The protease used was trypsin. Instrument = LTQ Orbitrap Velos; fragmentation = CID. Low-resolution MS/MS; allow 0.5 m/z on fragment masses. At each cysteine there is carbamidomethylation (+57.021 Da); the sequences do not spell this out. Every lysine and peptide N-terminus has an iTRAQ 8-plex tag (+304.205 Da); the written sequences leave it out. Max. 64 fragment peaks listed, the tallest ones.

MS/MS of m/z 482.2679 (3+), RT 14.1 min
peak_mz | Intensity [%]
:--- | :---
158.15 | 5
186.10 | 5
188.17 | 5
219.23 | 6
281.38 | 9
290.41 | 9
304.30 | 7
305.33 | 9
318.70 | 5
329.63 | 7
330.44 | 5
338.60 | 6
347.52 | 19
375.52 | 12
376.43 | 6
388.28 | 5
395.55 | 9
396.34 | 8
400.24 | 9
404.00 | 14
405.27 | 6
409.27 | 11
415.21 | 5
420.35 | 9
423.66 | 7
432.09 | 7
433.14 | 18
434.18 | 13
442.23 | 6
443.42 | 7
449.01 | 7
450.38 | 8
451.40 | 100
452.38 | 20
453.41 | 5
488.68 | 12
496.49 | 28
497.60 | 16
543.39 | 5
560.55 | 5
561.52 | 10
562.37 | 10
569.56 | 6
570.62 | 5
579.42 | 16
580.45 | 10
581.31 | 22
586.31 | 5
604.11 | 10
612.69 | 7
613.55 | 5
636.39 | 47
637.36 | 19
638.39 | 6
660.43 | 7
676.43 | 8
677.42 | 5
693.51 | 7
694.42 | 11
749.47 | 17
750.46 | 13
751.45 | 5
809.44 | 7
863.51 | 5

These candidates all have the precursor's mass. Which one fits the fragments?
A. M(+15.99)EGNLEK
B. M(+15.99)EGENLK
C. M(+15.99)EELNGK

Option A: M(+15.99)EGNLEK. Matches (b and y ions) = 10 for A, 7 for B and 5 for C.

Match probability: 90%
Peaks accounted for: 347.52 y3^2, 433.14 y5^2 or b5^2, 451.40 y1, 581.31 b2, 693.51 y3